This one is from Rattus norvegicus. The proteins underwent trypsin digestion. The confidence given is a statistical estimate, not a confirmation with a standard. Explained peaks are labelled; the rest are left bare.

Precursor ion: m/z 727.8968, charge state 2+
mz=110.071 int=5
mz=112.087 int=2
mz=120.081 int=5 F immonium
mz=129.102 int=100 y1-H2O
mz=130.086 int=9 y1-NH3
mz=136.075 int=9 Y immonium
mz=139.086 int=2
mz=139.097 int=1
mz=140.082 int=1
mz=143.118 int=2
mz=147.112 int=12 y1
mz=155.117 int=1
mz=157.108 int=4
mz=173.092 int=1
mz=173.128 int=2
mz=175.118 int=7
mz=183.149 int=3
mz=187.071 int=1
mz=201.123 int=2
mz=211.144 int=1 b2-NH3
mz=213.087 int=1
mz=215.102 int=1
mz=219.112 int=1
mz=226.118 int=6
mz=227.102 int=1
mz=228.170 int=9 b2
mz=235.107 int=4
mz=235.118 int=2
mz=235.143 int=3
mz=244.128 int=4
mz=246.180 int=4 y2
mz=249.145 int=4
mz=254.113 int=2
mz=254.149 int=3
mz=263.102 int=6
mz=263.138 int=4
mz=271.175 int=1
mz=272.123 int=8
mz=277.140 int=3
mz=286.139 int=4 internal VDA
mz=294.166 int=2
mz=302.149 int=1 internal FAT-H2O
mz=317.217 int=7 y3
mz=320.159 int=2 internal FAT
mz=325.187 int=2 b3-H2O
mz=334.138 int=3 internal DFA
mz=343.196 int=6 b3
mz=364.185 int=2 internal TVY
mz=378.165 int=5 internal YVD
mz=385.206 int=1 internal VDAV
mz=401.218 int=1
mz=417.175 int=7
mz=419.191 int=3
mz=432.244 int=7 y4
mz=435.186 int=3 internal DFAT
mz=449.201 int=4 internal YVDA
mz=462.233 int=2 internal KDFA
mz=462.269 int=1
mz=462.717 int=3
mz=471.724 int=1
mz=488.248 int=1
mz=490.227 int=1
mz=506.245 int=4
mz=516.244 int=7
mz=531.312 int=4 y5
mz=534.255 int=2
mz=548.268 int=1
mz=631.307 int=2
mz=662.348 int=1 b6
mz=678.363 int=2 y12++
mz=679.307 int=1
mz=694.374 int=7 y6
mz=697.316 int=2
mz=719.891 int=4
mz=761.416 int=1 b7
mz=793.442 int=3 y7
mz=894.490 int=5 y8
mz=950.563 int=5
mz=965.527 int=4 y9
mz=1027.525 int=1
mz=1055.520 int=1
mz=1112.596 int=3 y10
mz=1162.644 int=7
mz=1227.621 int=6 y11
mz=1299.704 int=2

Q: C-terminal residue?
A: It is lysine (K).

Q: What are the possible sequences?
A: {"VKDFATVYVDAVK": 0.99}